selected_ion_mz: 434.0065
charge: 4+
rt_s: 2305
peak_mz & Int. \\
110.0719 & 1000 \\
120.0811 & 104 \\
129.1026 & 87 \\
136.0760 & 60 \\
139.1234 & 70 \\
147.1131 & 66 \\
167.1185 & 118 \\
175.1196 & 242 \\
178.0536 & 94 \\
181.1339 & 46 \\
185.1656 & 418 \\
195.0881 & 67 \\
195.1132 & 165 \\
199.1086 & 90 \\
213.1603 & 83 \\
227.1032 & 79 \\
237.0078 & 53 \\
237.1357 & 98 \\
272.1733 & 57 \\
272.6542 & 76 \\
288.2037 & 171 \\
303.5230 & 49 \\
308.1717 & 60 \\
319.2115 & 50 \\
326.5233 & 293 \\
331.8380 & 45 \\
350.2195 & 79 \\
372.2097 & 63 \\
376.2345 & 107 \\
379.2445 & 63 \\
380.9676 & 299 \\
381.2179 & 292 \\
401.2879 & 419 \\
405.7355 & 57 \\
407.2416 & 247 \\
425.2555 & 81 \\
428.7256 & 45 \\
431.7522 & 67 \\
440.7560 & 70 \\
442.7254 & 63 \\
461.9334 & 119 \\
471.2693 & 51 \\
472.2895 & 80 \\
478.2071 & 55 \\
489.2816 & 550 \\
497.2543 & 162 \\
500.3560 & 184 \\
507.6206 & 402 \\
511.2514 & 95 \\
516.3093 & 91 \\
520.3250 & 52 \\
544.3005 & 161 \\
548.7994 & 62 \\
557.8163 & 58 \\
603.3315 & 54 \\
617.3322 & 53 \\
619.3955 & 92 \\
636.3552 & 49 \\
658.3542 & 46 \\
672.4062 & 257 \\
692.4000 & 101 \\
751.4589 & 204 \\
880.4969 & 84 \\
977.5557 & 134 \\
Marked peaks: 288.2037: y2; 401.2879: y3; 500.3560: y4; 319.2115: y5++; 751.4589: y7; 376.2345: y7++; 880.4969: y8; 440.7560: y8++; 977.5557: y9; 489.2816: y9++; 326.5233: y9+++; 557.8163: y10++; 372.2097: y10+++; 692.4000: y13++; 461.9334: y13+++; 507.6206: y14+++; 380.9676: y14++++; 405.7355: y15++++; 213.1603: b2; 350.2195: b3; 407.2416: b4; 520.3250: b5; 619.3955: b6; 548.7994: b11++; 617.3322: b12++; 431.7522: y8-H2O++; 185.1656: a2; 379.2445: a4; 195.0881: internal HG; 199.1086: internal PE-CO; 227.1032: internal PE; 237.1357: internal VH; 308.1717: internal HGL; 478.2071: internal PEGGH; 110.0719: imm. H; 381.2179: y14++++ isotope
Peptide call: LVHGLVHPEGGHVLVR(+14.02), probability 35%; or something unlisted, probability 65%

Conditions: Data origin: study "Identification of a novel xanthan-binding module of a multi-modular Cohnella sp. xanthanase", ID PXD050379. Species of origin: Cohnella sp. A xanthan-degrading Cohnella sp. isolate from spoiled food thickener was grown on LB, glucose mineral medium or xanthan mineral medium. Culture supernatant secretomes (three biological replicates per medium) were compared by label-free proteomics to find xanthan-induced enzymes, leading to the xanthanase CspXan9 and its novel CBM66 xanthan-binding module. Experimental condition: strain: 56 VKM B-36720; genome: JAZDQE000000000; material: culture supernatant (secretome); extract: in-gel tryptic digest. The proteins had been digested by trypsin. Recorded with HCD fragmentation (instrument: Q Exactive HF).